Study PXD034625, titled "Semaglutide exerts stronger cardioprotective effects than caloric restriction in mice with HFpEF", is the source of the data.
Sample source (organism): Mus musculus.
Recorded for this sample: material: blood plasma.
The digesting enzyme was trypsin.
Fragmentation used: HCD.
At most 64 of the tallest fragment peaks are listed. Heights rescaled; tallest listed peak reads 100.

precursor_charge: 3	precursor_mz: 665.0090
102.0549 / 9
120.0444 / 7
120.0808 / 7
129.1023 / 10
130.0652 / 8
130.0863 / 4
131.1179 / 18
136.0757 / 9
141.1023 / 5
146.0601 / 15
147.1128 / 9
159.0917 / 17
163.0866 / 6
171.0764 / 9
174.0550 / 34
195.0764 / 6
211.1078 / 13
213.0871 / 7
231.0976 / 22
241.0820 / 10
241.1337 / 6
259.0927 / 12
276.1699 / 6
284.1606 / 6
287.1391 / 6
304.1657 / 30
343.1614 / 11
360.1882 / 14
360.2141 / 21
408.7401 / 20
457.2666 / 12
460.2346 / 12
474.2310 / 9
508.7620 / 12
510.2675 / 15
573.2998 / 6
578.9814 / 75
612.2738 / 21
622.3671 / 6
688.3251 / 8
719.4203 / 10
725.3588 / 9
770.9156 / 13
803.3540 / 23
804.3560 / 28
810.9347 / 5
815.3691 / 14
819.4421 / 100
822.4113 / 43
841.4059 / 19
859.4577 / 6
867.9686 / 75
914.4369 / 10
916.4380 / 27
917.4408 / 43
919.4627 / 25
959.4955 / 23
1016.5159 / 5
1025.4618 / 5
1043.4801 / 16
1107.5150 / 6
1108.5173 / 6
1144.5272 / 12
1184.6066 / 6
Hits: unassigned
Measured neutral mass: 1992.005 Da